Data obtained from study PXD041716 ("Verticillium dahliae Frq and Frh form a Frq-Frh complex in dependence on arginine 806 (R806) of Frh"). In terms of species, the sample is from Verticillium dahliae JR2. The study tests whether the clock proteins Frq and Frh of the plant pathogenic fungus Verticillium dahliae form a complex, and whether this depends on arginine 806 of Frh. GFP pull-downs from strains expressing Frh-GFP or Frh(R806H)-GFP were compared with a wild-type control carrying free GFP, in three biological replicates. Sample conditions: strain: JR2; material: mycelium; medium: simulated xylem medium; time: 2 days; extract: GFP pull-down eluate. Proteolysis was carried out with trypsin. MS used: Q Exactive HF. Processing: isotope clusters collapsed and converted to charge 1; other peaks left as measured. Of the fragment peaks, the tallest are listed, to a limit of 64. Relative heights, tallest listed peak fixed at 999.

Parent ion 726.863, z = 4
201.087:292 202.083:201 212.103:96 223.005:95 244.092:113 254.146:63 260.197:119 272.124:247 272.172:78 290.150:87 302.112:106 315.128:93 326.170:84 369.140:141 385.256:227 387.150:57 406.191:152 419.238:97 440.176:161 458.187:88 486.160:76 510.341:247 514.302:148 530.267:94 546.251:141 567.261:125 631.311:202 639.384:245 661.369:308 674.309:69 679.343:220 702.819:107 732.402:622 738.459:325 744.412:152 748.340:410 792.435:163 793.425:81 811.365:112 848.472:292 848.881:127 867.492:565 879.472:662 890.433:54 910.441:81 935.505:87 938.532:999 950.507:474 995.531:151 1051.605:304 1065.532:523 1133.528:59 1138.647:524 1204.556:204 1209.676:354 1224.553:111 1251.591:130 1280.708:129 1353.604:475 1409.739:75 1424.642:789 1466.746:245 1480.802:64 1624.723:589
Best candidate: (+57.02)-YPLDQHVAENEAAEAASLAEVEHLIK
Certainty: 0.70
Measured neutral mass: 2903.423 Da
Fragment assignments: y8+ at 938.532; b12+ at 1424.642; y14-NH3++ at 732.402; b14+ at 1624.723; y7+ at 867.492; y10+ at 1138.647; b11+ at 1353.604; b13++ at 748.340; y11+ at 1209.676; y6+ at 738.459; y9+ at 1051.605; int AE at 201.087; int EAA at 272.124; y4+ at 510.341; y5+ at 639.384; b6++ at 406.191; b4+ at 546.251; y12+ at 1280.708; y2+ at 260.197; int DQ at 244.092; b6+ at 811.365; b10+ at 1224.553; int AEN at 315.128; a2+ at 290.150; int PLD at 326.170; b7+ at 910.441; y13+ at 1409.739; b5+ at 674.309; y14+ at 1480.802; b21++ at 1133.528